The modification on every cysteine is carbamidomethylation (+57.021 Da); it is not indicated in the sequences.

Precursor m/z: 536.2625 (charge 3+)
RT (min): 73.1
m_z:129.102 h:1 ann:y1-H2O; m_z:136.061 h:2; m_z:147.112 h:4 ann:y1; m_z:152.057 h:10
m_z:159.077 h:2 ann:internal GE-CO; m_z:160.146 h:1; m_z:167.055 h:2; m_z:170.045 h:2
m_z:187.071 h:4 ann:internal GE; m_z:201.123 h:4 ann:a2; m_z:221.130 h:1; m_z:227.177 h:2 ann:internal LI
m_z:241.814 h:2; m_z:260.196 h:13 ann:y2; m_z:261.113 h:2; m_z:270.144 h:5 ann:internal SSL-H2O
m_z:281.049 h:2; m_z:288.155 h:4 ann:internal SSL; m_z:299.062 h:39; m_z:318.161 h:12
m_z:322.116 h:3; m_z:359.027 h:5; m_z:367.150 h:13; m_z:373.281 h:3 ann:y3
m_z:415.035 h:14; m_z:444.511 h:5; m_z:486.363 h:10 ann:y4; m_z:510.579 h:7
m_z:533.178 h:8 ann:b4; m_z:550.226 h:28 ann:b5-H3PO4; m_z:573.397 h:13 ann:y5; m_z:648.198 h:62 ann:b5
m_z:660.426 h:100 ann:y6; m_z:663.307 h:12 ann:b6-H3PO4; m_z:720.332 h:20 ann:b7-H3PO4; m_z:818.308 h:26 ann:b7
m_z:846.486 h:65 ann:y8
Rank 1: DLHS(+79.97)DLGESSLILK
ID confidence: 0.99
PTMs: phosphorylation on S4
Monoisotopic mass: 1605.7651 Da
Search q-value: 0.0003
Source protein: Activin receptor type-1-like (Acvrl1, Q61288)
Location: 151-164
Protein's organism: Mus musculus
Residues the ladder does not order: D1-S4

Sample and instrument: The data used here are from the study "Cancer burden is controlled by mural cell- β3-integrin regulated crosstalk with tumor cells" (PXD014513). The specimen is from Mus musculus. Conditions of this sample: extract: TiO2 phosphopeptide enrichment. The digestion used trypsin. Run on Q Exactive Plus.